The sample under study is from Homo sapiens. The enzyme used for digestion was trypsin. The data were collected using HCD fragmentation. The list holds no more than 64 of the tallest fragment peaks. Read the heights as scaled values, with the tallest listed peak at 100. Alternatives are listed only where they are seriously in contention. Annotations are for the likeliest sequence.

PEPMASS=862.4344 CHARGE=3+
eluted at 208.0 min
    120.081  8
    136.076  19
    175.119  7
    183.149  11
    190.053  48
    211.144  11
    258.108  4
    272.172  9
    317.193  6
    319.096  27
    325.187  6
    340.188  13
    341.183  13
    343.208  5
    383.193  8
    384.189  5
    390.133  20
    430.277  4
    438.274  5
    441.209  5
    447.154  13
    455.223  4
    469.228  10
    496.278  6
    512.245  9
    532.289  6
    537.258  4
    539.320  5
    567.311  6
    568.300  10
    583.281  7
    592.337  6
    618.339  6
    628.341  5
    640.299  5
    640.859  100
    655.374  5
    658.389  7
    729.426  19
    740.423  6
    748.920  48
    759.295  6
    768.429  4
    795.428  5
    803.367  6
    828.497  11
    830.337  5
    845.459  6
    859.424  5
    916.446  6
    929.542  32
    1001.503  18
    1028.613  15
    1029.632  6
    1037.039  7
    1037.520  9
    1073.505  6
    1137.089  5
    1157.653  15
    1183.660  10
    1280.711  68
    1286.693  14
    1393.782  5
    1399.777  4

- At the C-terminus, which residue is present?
  It is arginine (R).

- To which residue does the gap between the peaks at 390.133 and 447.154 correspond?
  The spacing comes out at 57.021. That corresponds to glycine (G), residue mass 57.021.

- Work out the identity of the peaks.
  175.119 y1; 272.172 y2; 343.208 y3; 618.339 y5; 845.459 y7; 1183.660 y10; 592.337 y10^2; 1280.711 y11; 640.859 y11^2; 190.053 b1; 319.096 b2; 390.133 b3; 447.154 b4; 759.295 b8; 830.337 b9; 183.149 int LP-CO; 211.144 int LP; 258.108 int EAG; 384.189 int PSGAA; 455.223 int PSGAAA; 120.081 immonium F; 136.076 immonium Y

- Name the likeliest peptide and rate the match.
  (ac)-M(ox)EAGPSGAAAGAYLPPLQQVFQAPR - 99%